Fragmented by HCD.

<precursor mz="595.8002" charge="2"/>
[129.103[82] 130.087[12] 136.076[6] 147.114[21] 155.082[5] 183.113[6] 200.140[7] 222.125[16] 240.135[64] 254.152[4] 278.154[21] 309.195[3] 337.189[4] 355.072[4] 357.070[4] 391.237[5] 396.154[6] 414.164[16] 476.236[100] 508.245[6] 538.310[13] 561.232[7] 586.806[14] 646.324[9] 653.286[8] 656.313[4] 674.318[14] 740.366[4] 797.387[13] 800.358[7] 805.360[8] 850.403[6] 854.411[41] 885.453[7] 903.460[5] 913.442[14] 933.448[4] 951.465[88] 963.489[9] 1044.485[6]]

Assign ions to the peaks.
147.114: y1 +K
278.154: y2 +M
391.237: y3 +L
538.310: y4 +F
740.366: y6 +SD
797.387: y7 +G
854.411: y8 +G
951.465: y9 +P
476.236: y9²⁺
240.135: b2 +[Gln->pyro-Glu]-QK
337.189: b3 +P
653.286: b7
800.358: b8 +F
913.442: b9 +L
1044.485: b10 +M
129.103: y1-H2O
130.087: y1-NH3
933.448: y9-H2O
222.125: b2-H2O
309.195: a3
885.453: a9
155.082: int(PG)
414.164: int(PGGSD)
561.232: int(PGGSDF)

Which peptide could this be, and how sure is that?
* [Gln->pyro-Glu]-QKPGGSDFLMK: 99%

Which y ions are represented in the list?
y1, y2, y3, y4, y6, y7, y8 and y9.

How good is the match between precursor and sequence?
Expected m/z 595.7973; deviation +4.8 ppm.

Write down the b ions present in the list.
b2, b3, b7, b8, b9 and b10.

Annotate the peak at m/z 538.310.
Ion y4 is the peak at m/z 538.310: the last 4 residues (FLMK), charge 1+.